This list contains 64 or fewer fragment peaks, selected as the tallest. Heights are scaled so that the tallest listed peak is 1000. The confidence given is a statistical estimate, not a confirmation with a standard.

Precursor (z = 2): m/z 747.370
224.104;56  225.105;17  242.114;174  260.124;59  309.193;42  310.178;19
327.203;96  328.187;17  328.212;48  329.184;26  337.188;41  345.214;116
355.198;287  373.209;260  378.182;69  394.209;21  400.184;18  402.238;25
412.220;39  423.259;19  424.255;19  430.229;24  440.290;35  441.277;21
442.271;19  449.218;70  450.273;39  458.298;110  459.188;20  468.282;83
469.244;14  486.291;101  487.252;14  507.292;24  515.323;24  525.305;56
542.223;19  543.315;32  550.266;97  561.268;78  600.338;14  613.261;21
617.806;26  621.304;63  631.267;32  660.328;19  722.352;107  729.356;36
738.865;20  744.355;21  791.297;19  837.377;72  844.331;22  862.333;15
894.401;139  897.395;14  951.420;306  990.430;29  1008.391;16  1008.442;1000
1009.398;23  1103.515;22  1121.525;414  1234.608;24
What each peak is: 378.18 y3 +C(cam)AK, 449.22 y4 +A, 550.27 y5 +T, 621.30 y6 +A, 722.35 y7 +T, 837.38 y8 +D, 894.40 y9 +G, 951.42 y10 +G, 1008.44 y11 +G, 1121.53 y12 +I, 561.27 y12(2+), 1234.61 y13 +I, 617.81 y13(2+), 260.12 b3 +GTT, 373.21 b4 +I, 486.29 b5 +I, 543.32 b6 +G, 600.34 b7 +G, 990.43 y11-H2O, 1103.52 y12-H2O, 242.11 b3-H2O, 355.20 b4-H2O, 468.28 b5-H2O, 525.31 b6-H2O, 345.21 a4, 458.30 a5, 515.32 a6
Peptide call: GTTIIGGGDTATAC(cam)AK (0.99)
Modifications: carbamidomethylation on C14; Chemical formula: C60H104N18O24S; Theoretical neutral mass: 1492.7192 Da; Explained intensity: 79%; Bond coverage: 11 of 15; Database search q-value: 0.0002; Precursor neutral mass: 1492.725 Da; Residues the ladder does not order: G1-T3, C14-K16

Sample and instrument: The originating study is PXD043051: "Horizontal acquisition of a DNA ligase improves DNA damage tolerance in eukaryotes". This sample is of Adineta vaga origin. Recorded for this sample: material: whole animal soluble protein extract. Protease used: trypsin. Which instrument? timsTOF Pro.